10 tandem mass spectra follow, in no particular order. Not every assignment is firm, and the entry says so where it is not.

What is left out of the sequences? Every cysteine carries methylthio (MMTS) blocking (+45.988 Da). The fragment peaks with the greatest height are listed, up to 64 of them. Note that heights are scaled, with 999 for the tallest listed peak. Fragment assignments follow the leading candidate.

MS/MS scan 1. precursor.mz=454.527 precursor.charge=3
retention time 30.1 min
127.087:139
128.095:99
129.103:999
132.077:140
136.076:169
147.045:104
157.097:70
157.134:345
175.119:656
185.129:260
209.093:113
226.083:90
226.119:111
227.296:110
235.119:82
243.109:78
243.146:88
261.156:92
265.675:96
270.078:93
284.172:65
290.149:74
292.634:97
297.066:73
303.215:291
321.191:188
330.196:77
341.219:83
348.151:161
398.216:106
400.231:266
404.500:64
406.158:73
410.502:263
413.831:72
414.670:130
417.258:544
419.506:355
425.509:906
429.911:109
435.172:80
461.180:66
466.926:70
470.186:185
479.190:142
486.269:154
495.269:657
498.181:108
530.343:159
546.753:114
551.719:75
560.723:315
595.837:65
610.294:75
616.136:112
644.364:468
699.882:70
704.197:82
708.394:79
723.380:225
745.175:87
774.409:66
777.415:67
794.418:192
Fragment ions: no ion series assigned
Proposed peptides: no confident match
Neutral mass: 1360.559 Da

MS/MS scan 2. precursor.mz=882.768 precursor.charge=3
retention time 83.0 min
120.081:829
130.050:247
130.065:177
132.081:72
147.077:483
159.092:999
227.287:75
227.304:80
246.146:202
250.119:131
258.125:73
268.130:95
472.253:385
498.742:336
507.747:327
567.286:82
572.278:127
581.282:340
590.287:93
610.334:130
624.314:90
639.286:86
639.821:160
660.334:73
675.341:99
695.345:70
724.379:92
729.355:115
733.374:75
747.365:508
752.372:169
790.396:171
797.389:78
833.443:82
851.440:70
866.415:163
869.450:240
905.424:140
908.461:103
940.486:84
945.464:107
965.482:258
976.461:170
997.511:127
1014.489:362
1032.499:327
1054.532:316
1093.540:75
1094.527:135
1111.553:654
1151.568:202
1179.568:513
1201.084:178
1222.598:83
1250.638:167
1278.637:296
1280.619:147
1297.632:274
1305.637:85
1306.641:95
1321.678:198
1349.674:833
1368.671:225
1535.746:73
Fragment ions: no ion series assigned
Proposed peptides: not identified
Neutral mass: 2645.282 Da

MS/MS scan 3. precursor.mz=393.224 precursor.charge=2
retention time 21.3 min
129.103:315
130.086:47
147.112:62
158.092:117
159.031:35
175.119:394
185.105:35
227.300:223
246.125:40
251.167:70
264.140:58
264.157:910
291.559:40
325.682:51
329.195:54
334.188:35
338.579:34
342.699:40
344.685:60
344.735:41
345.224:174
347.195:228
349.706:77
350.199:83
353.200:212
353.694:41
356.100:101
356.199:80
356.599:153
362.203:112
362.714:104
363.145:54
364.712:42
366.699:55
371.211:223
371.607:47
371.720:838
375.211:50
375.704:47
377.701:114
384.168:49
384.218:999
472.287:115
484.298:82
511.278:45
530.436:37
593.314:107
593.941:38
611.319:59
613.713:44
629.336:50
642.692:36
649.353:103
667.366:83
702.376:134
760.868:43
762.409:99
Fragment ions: no ion series assigned
Proposed peptides: unassigned
Neutral mass: 784.433 Da

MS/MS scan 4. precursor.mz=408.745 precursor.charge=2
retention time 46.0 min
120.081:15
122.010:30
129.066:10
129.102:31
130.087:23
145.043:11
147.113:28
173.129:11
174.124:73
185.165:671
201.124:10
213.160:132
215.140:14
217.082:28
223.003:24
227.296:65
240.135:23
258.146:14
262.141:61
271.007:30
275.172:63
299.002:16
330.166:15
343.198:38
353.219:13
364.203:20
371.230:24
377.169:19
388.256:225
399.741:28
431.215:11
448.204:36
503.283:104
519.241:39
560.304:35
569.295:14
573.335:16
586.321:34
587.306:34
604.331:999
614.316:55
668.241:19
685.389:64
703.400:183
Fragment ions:
129.102 → y1-H2O
130.087 → y1-NH3
147.113 → y1
185.165 → a2
213.160 → b2
240.135 → internal-EK-H2O
258.146 → internal-EK
343.198 → y6-H2O^2
399.741 → precursor-H2O^2
586.321 → y5-H2O
587.306 → y5-NH3
604.331 → y5
685.389 → y6-H2O
703.400 → y6
Proposed peptides:
- IVEAEKK: long shot, 35%
- IVTTGTPK: long shot, 25%
- anything else: toss-up, 40%
More than one sequence is compatible with the scan.
Neutral mass: 815.475 Da

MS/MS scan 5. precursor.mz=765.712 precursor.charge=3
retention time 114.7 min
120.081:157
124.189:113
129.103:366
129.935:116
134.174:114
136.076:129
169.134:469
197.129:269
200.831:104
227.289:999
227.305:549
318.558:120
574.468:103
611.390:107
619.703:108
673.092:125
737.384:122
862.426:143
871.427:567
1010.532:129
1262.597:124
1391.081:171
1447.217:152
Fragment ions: no ion series assigned
Proposed peptides: no confident match
Neutral mass: 2294.114 Da

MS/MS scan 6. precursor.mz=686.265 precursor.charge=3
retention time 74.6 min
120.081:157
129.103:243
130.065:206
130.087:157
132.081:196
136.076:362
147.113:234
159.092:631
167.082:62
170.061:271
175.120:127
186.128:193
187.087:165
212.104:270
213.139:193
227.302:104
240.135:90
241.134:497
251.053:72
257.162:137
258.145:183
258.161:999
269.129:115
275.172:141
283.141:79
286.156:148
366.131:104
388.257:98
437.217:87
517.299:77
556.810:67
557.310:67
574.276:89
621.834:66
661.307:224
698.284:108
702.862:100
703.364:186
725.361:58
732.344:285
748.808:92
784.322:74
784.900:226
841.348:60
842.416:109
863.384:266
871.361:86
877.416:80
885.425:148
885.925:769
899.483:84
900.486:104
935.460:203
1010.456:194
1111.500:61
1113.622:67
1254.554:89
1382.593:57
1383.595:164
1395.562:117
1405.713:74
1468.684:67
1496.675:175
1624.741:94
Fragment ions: no ion series assigned
Proposed peptides: unassigned
Neutral mass: 2055.773 Da

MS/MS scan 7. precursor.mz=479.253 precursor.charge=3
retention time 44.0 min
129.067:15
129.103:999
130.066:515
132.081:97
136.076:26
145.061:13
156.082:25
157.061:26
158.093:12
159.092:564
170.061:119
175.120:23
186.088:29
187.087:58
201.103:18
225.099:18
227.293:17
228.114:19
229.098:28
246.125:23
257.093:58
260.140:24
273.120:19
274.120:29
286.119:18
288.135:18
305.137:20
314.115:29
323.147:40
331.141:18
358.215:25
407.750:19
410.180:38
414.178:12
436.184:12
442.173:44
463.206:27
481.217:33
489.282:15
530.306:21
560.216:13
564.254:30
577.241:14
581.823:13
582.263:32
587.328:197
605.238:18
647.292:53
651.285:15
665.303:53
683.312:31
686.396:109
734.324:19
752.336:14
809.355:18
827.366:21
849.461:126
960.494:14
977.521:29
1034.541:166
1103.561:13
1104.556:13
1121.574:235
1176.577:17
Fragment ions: no ion series assigned
Proposed peptides: not identified
Neutral mass: 1434.737 Da

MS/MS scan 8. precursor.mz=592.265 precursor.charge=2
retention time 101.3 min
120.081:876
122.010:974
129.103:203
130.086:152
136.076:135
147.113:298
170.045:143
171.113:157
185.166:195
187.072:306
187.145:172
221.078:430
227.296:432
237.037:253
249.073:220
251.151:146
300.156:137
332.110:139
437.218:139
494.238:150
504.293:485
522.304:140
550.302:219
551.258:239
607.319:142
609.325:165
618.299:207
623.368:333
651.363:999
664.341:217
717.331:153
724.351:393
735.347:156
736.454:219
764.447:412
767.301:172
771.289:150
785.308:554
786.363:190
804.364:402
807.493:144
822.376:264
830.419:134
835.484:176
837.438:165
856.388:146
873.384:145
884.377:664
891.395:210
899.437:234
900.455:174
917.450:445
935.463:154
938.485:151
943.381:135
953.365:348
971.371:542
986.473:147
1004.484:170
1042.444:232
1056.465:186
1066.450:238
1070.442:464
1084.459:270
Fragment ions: no ion series assigned
Proposed peptides: no peptide assigned
Neutral mass: 1182.515 Da

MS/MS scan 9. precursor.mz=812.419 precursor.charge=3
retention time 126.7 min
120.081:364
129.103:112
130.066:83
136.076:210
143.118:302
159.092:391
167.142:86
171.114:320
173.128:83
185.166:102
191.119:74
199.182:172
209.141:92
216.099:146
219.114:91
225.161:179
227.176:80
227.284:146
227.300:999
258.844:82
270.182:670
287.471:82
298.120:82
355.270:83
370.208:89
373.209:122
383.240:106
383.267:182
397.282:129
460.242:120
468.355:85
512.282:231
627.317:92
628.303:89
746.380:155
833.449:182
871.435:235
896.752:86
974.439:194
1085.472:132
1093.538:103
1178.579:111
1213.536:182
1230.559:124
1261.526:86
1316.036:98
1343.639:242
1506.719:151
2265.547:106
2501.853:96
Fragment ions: no ion series assigned
Proposed peptides: not identified
Neutral mass: 2434.235 Da

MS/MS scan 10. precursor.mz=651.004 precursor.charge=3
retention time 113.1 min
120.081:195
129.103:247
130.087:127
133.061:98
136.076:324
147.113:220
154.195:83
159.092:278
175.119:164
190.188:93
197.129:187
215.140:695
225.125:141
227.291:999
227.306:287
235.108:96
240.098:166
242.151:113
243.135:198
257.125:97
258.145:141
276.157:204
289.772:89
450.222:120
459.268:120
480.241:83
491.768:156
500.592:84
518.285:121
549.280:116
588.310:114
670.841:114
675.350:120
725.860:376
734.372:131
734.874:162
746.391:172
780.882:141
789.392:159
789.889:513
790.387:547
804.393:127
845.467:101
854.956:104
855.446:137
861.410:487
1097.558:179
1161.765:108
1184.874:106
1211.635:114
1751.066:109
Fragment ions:
129.103 → y1-H2O
130.087 → y1-NH3
147.113 → y1
215.140 → a2
225.125 → b2-H2O
243.135 → b2
258.145 → y2-H2O
276.157 → y2
491.768 → y8^2
518.285 → y4
549.280 → y9^2
725.860 → y12-NH3^2
734.372 → y12^2
734.874 → y12^2 iso1
746.391 → y6
789.392 → y13-H2O^2
789.889 → y13-NH3^2
790.387 → y13-NH3^2 iso1
845.467 → y7
1097.558 → y9
Proposed peptides:
- ELIQQELDHVVEELEK: near certain, 99%
PTMs: none
Neutral mass: 1949.990 Da

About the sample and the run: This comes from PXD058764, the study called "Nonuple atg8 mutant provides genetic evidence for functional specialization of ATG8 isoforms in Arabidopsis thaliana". The sample was taken from Arabidopsis thaliana. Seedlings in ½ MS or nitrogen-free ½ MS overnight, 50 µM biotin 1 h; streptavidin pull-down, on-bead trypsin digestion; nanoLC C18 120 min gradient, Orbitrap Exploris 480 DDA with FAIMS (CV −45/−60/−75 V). Recorded for this sample: strain: Col-0; material: seedlings, 7-day-old; extract: streptavidin pull-down of biotinylated proteins, on-bead trypsin digest. Enzyme: trypsin. Instrument: Orbitrap Exploris 480; fragmentation: HCD.